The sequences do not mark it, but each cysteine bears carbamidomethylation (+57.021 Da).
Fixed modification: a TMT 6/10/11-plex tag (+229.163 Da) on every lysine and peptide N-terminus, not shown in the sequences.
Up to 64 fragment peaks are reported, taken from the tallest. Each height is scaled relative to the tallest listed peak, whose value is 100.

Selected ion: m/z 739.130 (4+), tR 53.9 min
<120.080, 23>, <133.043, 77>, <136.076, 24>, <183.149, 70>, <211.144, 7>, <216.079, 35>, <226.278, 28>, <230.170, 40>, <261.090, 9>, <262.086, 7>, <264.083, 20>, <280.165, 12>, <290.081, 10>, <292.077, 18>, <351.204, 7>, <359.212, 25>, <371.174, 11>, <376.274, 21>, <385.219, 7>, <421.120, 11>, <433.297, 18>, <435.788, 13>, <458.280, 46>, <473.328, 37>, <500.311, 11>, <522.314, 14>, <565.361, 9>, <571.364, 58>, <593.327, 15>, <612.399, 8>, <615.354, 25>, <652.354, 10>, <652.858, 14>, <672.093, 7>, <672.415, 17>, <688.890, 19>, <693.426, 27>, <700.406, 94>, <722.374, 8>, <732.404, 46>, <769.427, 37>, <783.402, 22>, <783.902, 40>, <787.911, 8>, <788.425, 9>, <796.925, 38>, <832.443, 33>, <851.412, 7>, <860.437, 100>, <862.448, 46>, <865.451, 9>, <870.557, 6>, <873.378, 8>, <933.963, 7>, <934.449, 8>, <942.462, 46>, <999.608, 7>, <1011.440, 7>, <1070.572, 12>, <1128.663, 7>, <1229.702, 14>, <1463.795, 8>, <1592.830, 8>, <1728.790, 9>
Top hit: EVLECPICMESFTEEQLRPK
Probability correct: 99%
Mods: only the fixed ones
Molecular formula: C122[13C]8H211N29[15N]2O40S3
Intensity explained: 72%
Protein match: E3 ubiquitin-protein ligase TRIM32 (TRIM32, Q13049)
Residues: 16-35
Species: Homo sapiens
Measured neutral mass: 2952.491 Da
Order not shown by the fragments: P6-I7, Q16-R18
Matched peaks:
<120.080, 23> imm(F), <133.043, 77> imm(C(cam)), <136.076, 24> n/a, <183.149, 70> int PI-28, <211.144, 7> int PI, <216.079, 35> n/a, <226.278, 28> n/a, <230.170, 40> intact tag, <261.090, 9> int ME, <262.086, 7> int EC-28, <264.083, 20> int CM-28, <280.165, 12> n/a, <290.081, 10> int EC, <292.077, 18> int CM, <351.204, 7> n/a, <359.212, 25> b1, <371.174, 11> int CPI, <376.274, 21> y1, <385.219, 7> n/a, <421.120, 11> int CME, <433.297, 18> n/a, <435.788, 13> y5^2, <458.280, 46> b2, <473.328, 37> y2, <500.311, 11> y6^2, <522.314, 14> n/a, <565.361, 9> n/a, <571.364, 58> b3, <593.327, 15> n/a, <612.399, 8> y3-17, <615.354, 25> y8^2, <652.354, 10> n/a, <652.858, 14> n/a, <672.093, 7> n/a, <672.415, 17> a4, <688.890, 19> y9^2, <693.426, 27> n/a, <700.406, 94> b4, <722.374, 8> n/a, <732.404, 46> y10^2, <769.427, 37> n/a, <783.402, 22> n/a, <783.902, 40> n/a, <787.911, 8> n/a, <788.425, 9> n/a, <796.925, 38> y11^2, <832.443, 33> a5, <851.412, 7> n/a, <860.437, 100> b5, <862.448, 46> y12^2, <865.451, 9> n/a, <870.557, 6> n/a, <873.378, 8> n/a, <933.963, 7> n/a, <934.449, 8> n/a, <942.462, 46> y13^2, <999.608, 7> y6, <1011.440, 7> n/a, <1070.572, 12> b7, <1128.663, 7> y7, <1229.702, 14> y8, <1463.795, 8> y10, <1592.830, 8> y11, <1728.790, 9> n/a

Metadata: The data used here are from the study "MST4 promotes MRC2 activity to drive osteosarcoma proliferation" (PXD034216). Organism: Homo sapiens. Conditions of this sample: strain: SaOS-2; material: osteosarcoma cells; tmt mix: MST4 overexpression and empty vector control, three replicates each. enzyme=trypsin. Spectra were acquired by HCD fragmentation; the instrument was Orbitrap Fusion.